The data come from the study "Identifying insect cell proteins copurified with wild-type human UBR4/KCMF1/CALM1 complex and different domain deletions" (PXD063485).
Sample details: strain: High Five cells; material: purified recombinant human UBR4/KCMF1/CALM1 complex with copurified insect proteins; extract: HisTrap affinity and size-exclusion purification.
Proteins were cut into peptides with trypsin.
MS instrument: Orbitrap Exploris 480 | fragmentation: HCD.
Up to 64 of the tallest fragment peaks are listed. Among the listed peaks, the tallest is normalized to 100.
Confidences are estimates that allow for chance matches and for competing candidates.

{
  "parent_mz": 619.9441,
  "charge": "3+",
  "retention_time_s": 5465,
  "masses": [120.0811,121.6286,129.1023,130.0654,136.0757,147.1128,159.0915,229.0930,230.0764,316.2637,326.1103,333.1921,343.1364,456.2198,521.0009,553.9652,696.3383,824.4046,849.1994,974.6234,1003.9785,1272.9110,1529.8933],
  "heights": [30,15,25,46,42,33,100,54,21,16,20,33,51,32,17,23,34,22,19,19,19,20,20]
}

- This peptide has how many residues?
  Residues: 14.

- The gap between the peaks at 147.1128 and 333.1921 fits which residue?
  Gap: 186.0793 | Match: tryptophan (W) | Residue mass: 186.0793

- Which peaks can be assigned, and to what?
  120.0811 is F immonium, 129.1023 is y(1)-H2O, 136.0757 is Y immonium, 147.1128 is y(1), 159.0915 is W immonium, 229.0930 is b(2), 230.0764 is ND internal, 326.1103 is b(3)-NH3, 333.1921 is y(2), 343.1364 is b(3), 456.2198 is b(4), 696.3383 is y(5)

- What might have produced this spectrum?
  NNNLYWNDQDTFWK
Probability correct: 0.99
Lower-ranked matches: none found

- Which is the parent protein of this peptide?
  NFX1-type zinc finger-containing protein 1-like (LOC113498514, A0A7E5W1E6), residues 190 to 203; it is shared, with other genes numbering 1.